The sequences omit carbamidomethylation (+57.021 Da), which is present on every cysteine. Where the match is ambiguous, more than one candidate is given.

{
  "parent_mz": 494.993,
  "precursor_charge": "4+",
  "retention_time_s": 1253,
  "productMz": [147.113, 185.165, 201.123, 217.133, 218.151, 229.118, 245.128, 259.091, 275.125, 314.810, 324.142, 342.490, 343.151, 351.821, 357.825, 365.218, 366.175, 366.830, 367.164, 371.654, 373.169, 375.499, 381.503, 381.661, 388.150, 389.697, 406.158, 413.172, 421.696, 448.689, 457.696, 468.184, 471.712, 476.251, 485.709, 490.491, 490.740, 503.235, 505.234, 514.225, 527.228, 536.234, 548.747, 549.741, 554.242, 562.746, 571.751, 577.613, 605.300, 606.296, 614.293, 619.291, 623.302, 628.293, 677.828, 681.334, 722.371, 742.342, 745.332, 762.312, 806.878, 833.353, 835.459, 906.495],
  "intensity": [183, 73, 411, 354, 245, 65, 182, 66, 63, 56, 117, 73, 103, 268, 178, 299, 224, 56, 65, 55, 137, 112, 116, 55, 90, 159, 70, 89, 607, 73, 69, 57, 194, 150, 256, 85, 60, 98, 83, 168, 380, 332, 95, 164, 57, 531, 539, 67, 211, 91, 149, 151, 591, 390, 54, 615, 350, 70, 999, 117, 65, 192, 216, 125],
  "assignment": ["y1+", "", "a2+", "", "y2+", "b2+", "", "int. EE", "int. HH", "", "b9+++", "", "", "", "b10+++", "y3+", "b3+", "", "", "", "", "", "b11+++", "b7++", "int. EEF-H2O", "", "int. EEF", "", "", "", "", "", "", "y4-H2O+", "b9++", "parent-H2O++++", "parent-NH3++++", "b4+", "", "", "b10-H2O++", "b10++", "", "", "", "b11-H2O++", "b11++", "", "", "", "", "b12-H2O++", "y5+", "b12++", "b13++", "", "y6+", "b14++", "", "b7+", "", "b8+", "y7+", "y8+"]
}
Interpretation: DLHHGSN[+0.9840]AHTALVEEFAK (very high, 99%)
Mods: deamidation on N7 | Calculated mass: 1975.9388 Da | Share of listed intensity explained: 55% | Protein: Ubiquitin carboxyl-terminal hydrolase 2 (USP2, O75604) | Taxon: Homo sapiens | Precursor neutral mass: 1975.943 Da | Residues the ladder does not order: D1-L2, G5-N7

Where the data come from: The sample comes from Homo sapiens. A COFRADIC protocol is applied to enrich ubiquitinated peptides from a native human Jurkat cell lysate and map endogenous ubiquitination sites without tagged ubiquitin or remnant antibodies. A single lysate was processed and its COFRADIC fractions were analysed separately by LC-MS/MS. Sample conditions: run type: fraction series; strain: Jurkat; material: cell lysate; extract: ubiquitinated peptides (COFRADIC enrichment); method: Q Exactive. The proteins were cleaved with trypsin. Acquired with HCD fragmentation.